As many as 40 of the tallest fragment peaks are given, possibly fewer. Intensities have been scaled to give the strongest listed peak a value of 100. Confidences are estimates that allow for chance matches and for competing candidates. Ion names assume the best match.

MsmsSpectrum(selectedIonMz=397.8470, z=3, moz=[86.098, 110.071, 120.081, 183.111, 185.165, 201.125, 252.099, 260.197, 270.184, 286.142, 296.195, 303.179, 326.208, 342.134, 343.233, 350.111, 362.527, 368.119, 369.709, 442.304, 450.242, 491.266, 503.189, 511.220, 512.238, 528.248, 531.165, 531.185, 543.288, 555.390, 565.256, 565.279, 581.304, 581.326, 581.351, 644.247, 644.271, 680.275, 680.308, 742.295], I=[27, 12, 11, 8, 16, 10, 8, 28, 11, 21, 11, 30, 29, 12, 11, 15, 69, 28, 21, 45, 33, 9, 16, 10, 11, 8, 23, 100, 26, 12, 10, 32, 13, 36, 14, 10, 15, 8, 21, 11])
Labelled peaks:
- y3+, 450.242
- y4+, 565.279
- y2+, 303.179
- b3+, 286.142
- y5+, 680.308
- int. DPE, 342.134
- b7+, 742.295
- b5+, 512.238
- imm F, 120.081
- y8++, 511.220
Proposed peptide: AVDPEDDFQR
P(correct): 99%
Mods: none | Molecular formula: C50H74N14O20 | Calculated monoisotopic mass: 1190.5204 Da | Precursor error: -1.0 ppm | Share of listed intensity explained: 23% | Bond coverage: 6 of 9 | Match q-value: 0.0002 | Taxon: Homo sapiens | Measured neutral mass: 1190.519 Da

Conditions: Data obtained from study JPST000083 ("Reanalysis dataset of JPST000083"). The origin of the sample is Homo sapiens. Deep proteome profiling of a human induced pluripotent stem cell line by single-shot LC-MS/MS on a two-meter monolithic silica C18 capillary column without prefractionation. there are no experimental groups. Conditions of this sample: strain: 414C2 induced pluripotent stem cell line; material: cells. Proteolytic enzyme: trypsin. The instrument used was TripleTOF 5600.